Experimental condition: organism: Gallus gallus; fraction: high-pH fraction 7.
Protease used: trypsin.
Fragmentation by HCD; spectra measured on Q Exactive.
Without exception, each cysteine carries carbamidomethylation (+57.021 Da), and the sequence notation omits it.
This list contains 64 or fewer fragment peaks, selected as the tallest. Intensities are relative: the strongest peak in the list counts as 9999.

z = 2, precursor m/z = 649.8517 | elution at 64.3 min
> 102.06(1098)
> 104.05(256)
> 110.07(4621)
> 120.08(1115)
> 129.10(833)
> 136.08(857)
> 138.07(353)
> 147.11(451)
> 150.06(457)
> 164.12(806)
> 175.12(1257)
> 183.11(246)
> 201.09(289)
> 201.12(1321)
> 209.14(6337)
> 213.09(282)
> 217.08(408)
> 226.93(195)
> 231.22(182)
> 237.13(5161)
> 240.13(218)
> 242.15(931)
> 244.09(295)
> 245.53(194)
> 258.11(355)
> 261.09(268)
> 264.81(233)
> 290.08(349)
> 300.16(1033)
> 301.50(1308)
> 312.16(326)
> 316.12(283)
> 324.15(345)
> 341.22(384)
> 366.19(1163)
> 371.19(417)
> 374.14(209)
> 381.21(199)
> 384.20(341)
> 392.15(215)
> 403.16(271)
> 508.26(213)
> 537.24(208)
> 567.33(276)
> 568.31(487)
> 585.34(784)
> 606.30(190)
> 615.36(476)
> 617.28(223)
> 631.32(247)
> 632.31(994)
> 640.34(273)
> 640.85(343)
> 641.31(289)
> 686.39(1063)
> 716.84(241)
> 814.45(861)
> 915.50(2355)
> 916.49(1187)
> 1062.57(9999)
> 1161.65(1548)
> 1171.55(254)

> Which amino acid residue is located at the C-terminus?
Arginine (R).

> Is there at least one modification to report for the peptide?
No, nothing to report.

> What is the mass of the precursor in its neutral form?
In daltons, 1297.689, from (m/z − 1.00728) × 2.

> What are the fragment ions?
175.12: y1, 615.36: y6, 686.39: y7, 814.45: y8, 915.50: y9, 1062.57: y10, 1161.65: y11, 237.13: b2, 384.20: b3, 371.19: b7^2, 366.19: b3-H2O, 209.14: a2, 640.85: precursor-H2O^2, 110.07: Imm-H, 120.08: Imm-F

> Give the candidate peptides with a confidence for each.
1. HVFTQAGQALAR (very strong)

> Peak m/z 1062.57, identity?
Identity of m/z 1062.57: y10 - the last 10 residues (FTQAGQALAR), charge 1+.

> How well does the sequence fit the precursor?
The calculated m/z equals 649.8518; accordingly, the error equals -0.2 ppm.

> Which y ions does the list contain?
y1, y6, y7, y8, y9, y10 and y11.